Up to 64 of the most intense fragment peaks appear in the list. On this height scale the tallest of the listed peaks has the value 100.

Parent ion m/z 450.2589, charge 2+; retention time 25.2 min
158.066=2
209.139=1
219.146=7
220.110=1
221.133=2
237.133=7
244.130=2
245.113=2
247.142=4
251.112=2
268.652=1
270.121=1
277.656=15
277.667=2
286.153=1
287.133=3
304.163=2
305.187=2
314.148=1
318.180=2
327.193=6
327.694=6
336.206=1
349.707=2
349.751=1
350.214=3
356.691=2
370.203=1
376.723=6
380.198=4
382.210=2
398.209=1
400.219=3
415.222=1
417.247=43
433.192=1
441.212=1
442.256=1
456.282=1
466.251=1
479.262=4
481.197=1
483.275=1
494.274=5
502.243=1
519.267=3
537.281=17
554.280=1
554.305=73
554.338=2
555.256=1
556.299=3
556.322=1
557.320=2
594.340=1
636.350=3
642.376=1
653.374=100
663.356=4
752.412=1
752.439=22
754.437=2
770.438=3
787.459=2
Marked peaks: 209.139 = internal VH-CO, 219.146 = a2, 237.133 = internal VH, 247.142 = b2, 268.652 = y4-H2O 2+, 277.656 = y4 2+, 286.153 = y2-H2O, 287.133 = y2-NH3, 304.163 = y2, 318.180 = y5-H2O 2+, 327.193 = y5 2+, 336.206 = internal VVH, 376.723 = y6 2+, 400.219 = y3-NH3, 417.247 = y3, 479.262 = internal VHIE, 483.275 = b4, 537.281 = y4-NH3, 554.305 = y4, 636.350 = y5-NH3, 653.374 = y5, 752.439 = y6
Hits:
1) FVVHIER (high, 99%)
PTMs: none
Calculated monoisotopic mass: 898.5025 Da
Measured neutral mass: 898.503 Da
Order taken from the database: E6-R7

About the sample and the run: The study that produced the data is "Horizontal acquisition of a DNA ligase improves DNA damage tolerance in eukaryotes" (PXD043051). This sample is of Adineta vaga origin. Cleavage enzyme: trypsin. Measured on timsTOF Pro.